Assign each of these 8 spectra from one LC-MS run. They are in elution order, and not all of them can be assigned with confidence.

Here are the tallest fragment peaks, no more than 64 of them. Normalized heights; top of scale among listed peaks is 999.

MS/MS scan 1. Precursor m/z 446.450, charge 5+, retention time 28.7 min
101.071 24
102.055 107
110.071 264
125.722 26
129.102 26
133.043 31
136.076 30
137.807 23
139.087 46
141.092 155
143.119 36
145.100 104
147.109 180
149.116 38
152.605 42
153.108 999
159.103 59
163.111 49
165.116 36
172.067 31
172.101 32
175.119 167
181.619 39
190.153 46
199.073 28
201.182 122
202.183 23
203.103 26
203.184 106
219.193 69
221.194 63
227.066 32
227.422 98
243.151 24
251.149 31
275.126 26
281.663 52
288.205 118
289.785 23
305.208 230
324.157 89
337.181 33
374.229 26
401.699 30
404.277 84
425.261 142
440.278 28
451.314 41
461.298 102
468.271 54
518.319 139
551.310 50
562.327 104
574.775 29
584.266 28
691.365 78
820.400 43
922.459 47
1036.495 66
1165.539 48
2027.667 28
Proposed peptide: [+304.2054]-VGGIK[+304.2054]EDTEEHHLR 99%
Fragment matches: 175.119 y1 | 288.205 y2 | 425.261 y3 | 562.327 y4 | 281.663 y4^2 | 691.365 y5 | 820.400 y6 | 1036.495 y8 | 1165.539 y9 | 404.277 b1 | 461.298 b2 | 518.319 b3 | 337.181 y5-18^2 | 401.699 y6-18^2 | 102.055 immonium E | 110.071 immonium H

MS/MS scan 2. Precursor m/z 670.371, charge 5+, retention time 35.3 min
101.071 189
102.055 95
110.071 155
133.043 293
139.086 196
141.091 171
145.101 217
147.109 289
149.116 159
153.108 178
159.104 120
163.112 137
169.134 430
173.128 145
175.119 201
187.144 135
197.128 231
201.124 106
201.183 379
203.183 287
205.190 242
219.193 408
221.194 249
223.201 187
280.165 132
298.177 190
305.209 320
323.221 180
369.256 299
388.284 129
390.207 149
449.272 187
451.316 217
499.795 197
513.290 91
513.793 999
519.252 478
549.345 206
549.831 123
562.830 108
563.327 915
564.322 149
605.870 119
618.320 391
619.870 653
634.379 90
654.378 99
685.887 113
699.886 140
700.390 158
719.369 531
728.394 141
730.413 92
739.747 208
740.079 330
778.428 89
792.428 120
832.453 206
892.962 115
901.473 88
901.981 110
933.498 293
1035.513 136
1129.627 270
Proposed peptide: [+304.2054]-K[+304.2054]C[+57.0215]EVLC[+57.0215]GQSNK[+304.2054]PVTLTVEQSR isolated at M+2 95%
Fragment matches: 175.119 y1 | 390.207 y3 | 519.252 y4 | 618.320 y5 | 719.369 y6 | 832.453 y7 | 933.498 y8 | 1129.627 y10 | 369.256 b1^2 | 449.272 b2^2 | 513.793 b3^2 | 563.327 b4^2 | 619.870 b5^2 | 699.886 b6^2 | 728.394 b7^2 | 792.428 b8^2 | 892.962 b10^2 | 739.747 b11^3 | 169.134 PV-28 internal | 173.128 VT-28 internal | 197.128 PV internal | 201.124 VT internal | 280.165 PVT-18 internal | 298.177 PVT internal | 634.379 SNK[+304.2054] internal | 101.071 immonium Q | 102.055 immonium E | 133.043 immonium C(cam) | 305.209 cleaved tag | 700.390 b6^2 13C | 740.079 b11^3 13C

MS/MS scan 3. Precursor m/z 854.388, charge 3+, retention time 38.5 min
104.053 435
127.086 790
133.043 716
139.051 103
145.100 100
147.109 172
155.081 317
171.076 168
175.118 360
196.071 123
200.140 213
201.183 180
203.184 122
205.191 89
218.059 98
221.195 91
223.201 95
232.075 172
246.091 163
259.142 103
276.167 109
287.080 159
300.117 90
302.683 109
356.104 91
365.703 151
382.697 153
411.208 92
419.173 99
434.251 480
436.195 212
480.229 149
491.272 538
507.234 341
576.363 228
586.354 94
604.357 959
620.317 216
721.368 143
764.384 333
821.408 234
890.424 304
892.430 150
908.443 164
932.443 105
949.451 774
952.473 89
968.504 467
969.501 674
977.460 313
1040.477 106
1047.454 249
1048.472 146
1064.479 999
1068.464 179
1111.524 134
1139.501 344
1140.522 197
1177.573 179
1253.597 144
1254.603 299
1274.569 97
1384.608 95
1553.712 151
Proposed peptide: [+304.2054]-EGIC[+57.0215]GSC[+57.0215]AMNIN[+0.9840]GGNTLAC[+57.0215]TR 90%
Fragment matches: 175.118 y1 | 276.167 y2 | 436.195 y3 | 507.234 y4 | 620.317 y5 | 721.368 y6 | 892.430 y8 | 949.451 y9 | 1064.479 y10 | 1177.573 y11 | 434.251 b1 | 491.272 b2 | 604.357 b3 | 764.384 b4 | 821.408 b5 | 908.443 b6 | 1068.464 b7 | 1139.501 b8 | 1384.608 b10 | 259.142 y2-17 | 419.173 y3-17 | 932.443 y9-17 | 1047.454 y10-17 | 1274.569 y12-17 | 586.354 b3-18 | 890.424 b6-18 | 576.363 a3 | 1040.477 a7 | 218.059 C[+57.0215]G internal | 232.075 C[+57.0215]A internal | 246.091 MN internal | 104.053 immonium M | 133.043 immonium C(cam)

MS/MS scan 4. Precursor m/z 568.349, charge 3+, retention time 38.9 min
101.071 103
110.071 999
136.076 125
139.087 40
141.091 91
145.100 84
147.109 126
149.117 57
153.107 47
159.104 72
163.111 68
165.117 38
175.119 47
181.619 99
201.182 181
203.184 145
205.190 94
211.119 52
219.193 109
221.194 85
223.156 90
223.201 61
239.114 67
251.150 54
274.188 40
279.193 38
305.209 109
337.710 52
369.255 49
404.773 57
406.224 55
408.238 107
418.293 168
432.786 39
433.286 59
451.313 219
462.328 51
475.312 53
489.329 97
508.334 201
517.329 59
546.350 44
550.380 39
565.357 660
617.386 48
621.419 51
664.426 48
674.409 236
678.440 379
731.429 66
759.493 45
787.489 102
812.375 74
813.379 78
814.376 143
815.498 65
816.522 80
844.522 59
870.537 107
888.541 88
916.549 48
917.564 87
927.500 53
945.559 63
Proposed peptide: [+304.2054]-LAQGLTH[+57.0215]LGK[+304.2054] 55% / another sequence or form 45%
Fragment matches: 451.313 y1 | 508.334 y2 | 621.419 y3 | 815.498 y4 | 916.549 y5 | 418.293 b1 | 489.329 b2 | 617.386 b3 | 674.409 b4 | 787.489 b5 | 888.541 b6 | 870.537 b6-18 | 759.493 a5 | 101.071 immonium Q | 110.071 immonium H | 305.209 cleaved tag

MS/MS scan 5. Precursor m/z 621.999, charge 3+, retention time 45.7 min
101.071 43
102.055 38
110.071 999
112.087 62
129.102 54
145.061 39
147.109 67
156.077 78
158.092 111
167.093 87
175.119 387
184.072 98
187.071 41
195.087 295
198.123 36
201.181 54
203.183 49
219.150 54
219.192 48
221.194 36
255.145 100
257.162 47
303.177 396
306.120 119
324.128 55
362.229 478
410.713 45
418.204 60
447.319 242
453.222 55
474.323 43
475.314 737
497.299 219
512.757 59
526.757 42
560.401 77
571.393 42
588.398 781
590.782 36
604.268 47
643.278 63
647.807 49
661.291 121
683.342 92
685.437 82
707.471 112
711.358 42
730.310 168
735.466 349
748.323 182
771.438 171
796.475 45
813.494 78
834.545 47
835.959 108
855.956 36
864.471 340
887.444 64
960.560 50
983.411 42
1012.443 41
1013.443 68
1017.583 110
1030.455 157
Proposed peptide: no peptide assigned

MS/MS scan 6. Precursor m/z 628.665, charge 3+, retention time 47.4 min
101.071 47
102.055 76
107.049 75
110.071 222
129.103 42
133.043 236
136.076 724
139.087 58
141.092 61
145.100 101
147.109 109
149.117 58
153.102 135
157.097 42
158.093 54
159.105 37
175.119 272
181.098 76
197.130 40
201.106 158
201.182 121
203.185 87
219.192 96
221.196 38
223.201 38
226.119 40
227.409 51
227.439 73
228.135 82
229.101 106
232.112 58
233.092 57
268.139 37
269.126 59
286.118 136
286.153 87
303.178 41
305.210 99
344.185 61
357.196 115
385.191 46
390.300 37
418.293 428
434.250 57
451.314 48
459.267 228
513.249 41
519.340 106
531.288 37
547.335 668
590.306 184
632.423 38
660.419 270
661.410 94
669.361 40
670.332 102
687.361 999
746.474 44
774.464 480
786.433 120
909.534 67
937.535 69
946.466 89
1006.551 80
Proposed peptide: [+304.2054]-LELNYC[+57.0215]VPMGVQR isolated at M+1 99%
Fragment matches: 175.119 y1 | 303.178 y2 | 459.267 y4 | 590.306 y5 | 687.361 y6 | 344.185 y6^2 | 786.433 y7 | 946.466 y8 | 418.293 b1 | 547.335 b2 | 660.419 b3 | 774.464 b4 | 937.535 b5 | 158.093 y1-17 | 286.153 y2-17 | 670.332 y6-17 | 390.300 a1 | 519.340 a2 | 632.423 a3 | 746.474 a4 | 909.534 a5 | 129.103 GV-28 internal | 157.097 GV internal | 197.130 VP internal | 201.106 PM-28 internal | 228.135 LN internal | 229.101 PM internal | 385.191 VPMG internal | 513.249 PMGVQ internal | 101.071 immonium Q | 102.055 immonium E | 133.043 immonium C(cam) | 136.076 immonium Y | 305.210 cleaved tag

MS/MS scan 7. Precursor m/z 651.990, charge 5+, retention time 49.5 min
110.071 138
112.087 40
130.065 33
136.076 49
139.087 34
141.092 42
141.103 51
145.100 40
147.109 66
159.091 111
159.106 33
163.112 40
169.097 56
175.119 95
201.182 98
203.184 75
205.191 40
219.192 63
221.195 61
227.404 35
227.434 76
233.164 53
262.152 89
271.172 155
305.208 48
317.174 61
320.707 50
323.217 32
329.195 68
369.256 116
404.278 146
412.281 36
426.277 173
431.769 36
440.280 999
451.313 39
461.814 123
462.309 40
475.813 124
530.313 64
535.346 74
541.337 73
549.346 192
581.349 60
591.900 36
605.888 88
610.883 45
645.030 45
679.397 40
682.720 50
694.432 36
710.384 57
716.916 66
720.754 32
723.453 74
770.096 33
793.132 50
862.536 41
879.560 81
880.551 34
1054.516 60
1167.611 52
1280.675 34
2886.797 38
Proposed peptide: [+304.2054]-K[+304.2054]NVFIIGATNRPDIIDPAILRPGR isolated at M+1 80% / [+304.2054]-K[+304.2054]NVFIIGATN[+0.9840]RPDIIDPAILRPGR 10%
Either deamidation, or the instrument picked a heavier isotope.
Fragment matches, assuming the first: 175.119 y1 | 329.195 y3 | 879.560 y8 | 440.280 y8^2 | 610.883 y11^2 | 716.916 y13^2 | 530.313 y14^3 | 369.256 b1^2 | 426.277 b2^2 | 475.813 b3^2 | 549.346 b4^2 | 605.888 b5^2 | 581.349 y5-17 | 694.432 y6-17 | 862.536 y8-17 | 431.769 y8-17^2 | 141.103 PA-28 internal | 169.097 PA internal | 112.087 immonium R-17

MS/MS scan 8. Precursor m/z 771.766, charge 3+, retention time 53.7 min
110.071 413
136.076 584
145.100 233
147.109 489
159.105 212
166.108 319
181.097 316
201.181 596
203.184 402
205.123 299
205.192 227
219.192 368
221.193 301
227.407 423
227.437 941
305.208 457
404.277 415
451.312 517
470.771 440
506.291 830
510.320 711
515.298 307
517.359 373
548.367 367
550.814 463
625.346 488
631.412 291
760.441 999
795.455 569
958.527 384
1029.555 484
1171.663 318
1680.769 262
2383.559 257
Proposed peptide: [+304.2054]-VINEPTAAAM[+15.9949]AYGLHK[+304.2054] isolated at M+3 85% / another sequence or form 15%
Fragment matches: 451.312 y1 | 404.277 b1 | 517.359 b2 | 631.412 b3 | 760.441 b4 | 958.527 b6 | 1171.663 b9 | 110.071 immonium H | 136.076 immonium Y | 305.208 cleaved tag

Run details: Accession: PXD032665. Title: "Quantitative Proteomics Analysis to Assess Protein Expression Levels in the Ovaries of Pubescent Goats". Sample from Capra hircus. Conditions of this sample: strain: Anhui white goat; material: ovary; itraq mix: prepubertal and pubertal ovaries. The digest was prepared with trypsin. Instrument: Q Exactive HF.